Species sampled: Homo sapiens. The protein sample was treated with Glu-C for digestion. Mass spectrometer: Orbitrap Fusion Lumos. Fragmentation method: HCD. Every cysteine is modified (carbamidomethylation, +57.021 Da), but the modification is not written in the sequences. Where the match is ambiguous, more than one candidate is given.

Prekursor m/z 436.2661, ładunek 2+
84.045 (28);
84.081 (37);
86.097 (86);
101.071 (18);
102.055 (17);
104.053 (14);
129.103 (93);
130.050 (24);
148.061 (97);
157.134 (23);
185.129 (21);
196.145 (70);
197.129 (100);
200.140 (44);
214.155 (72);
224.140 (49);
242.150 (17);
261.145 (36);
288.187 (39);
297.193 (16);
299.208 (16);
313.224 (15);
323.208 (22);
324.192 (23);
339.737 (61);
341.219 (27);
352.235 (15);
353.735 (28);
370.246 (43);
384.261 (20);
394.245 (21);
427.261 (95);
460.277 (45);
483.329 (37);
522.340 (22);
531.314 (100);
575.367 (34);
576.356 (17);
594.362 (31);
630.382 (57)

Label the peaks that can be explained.
148.061 y1; 261.145 y2; 460.277 y4; 531.314 y5; 630.382 y6; 242.150 b2; 341.219 b3; 130.050 y1-H2O; 224.140 b2-H2O; 323.208 b3-H2O; 324.192 b3-NH3; 394.245 b4-H2O; 522.340 b5-H2O; 594.362 b6-NH3; 297.193 b6-H2O++; 353.735 b7-H2O++; 101.071 a1; 214.155 a2; 313.224 a3; 427.261 parent-H2O++; 157.134 internal AL-CO; 185.129 internal AL; 200.140 internal AK; 299.208 internal VAK; 370.246 internal VAKA; 384.261 internal AKAL; 84.045 imm(E-H2O); 84.081 imm(K-NH3); 86.097 imm(L/I); 102.055 imm(E)

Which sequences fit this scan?
QLVAKALE, probability 99%